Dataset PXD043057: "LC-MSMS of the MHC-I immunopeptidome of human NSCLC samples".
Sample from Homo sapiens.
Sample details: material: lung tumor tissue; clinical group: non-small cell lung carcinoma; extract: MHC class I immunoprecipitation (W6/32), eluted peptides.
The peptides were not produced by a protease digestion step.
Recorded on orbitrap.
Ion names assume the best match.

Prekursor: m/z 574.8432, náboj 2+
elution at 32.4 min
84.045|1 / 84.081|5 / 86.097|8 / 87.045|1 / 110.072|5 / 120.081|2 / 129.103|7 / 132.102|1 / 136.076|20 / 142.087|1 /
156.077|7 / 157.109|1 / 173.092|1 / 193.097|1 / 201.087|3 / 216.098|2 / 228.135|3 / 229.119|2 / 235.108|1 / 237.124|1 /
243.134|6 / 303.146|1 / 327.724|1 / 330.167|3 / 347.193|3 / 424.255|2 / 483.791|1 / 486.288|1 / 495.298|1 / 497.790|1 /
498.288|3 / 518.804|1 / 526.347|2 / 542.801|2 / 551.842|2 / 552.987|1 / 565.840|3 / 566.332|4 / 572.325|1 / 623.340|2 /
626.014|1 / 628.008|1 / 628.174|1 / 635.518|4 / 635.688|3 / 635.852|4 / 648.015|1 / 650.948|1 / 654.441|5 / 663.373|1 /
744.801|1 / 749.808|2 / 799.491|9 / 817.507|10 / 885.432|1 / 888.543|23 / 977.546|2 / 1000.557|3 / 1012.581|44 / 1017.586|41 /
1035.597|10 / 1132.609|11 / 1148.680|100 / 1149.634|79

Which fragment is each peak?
{"imm E-H2O": 84.045, "imm K-NH3": 84.081, "imm L/I": 86.097, "y1": 132.102, "imm Y": 136.076, "y2-H2O": 243.134, "b5++": 327.724, "b4": 526.347, "parent-H2O++": 565.840, "parent-NH3++": 566.332, "y5": 623.340, "b5": 654.441, "b6-H2O": 799.491, "b6": 817.507, "b7": 888.543, "b8-NH3": 1000.557, "b8": 1017.586, "parent": 1148.680}

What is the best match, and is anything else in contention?
RIKQKYAEL [near certain]

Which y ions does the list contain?
y1 and y5.

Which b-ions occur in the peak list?
b4, b5, b6, b7 and b8.